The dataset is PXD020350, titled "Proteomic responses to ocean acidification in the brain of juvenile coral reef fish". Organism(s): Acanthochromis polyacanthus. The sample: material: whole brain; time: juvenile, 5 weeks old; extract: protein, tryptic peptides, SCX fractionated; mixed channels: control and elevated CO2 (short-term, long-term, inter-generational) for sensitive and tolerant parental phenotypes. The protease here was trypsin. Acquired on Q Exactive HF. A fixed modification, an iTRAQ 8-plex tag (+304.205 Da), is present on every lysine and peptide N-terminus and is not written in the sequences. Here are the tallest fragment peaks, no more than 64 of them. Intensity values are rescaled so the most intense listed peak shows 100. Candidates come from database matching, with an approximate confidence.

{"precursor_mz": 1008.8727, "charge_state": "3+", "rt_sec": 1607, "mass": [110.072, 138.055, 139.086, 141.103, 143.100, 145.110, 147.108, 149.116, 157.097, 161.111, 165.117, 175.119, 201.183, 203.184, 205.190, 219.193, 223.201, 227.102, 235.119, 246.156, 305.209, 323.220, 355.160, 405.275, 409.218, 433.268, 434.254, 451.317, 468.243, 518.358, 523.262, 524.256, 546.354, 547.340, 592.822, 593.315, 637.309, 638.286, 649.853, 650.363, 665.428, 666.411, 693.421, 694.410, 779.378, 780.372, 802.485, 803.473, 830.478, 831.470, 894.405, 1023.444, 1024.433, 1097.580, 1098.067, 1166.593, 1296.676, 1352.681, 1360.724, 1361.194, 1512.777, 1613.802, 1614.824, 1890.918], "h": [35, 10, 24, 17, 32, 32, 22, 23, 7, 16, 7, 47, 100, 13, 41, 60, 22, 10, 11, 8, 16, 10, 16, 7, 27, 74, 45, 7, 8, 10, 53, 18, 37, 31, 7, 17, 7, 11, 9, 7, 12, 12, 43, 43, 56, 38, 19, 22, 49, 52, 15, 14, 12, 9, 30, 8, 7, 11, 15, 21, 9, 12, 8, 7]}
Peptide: QLFHPEQ(+0.98)LITGKEDAANNYAR
Probability correct: 90%
Competing matches: none
Mods: deamidation on Q7
Elemental formula: C120[13C]14H210N36[15N]2O41
Precursor error: +1.2 ppm
Backbone bonds with an ion: 16 of 20
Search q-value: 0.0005
Residues whose order the peaks leave open: P5-Q7, G11-K12
Annotated peaks:
175.119 y1
246.156 y2
409.218 y3
523.262 y4
637.309 y5
779.378 y7
894.405 y8
1023.444 y9
1512.777 y11
1613.802 y12
1098.067 y17 2+
1166.593 y18 2+
1296.676 y20 2+
433.268 b1
546.354 b2
693.421 b3
830.478 b4
593.315 b7 2+
649.853 b8 2+
405.275 a1
518.358 a2
665.428 a3
802.485 a4
110.072 Imm-H